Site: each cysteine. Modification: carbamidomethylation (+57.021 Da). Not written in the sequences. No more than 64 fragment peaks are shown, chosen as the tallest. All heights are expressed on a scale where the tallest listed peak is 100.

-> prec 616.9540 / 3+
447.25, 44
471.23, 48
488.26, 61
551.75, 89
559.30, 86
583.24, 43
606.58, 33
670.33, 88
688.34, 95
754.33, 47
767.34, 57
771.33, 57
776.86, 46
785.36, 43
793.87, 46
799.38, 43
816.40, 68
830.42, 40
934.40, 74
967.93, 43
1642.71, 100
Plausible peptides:
1. VYQELNYVQEAQNAR, carrying an aluminium ion in place of three protons (+23.958 Da) at an undetermined site [0.90]
Neutral mass: 1847.840 Da
Fragment matches:
ion	m/z
y4-NH3	471.23
y4	488.26
y5	559.30
y6-H2O	670.33
y6	688.34
b6	771.33
y13-NH3++	785.36
y13++	793.87
y7-NH3	799.38
y7	816.40
b7	934.40

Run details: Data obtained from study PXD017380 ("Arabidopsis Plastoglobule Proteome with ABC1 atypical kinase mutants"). The specimen is from Arabidopsis thaliana. Proteins were proteolysed with trypsin. The data come from Q Exactive.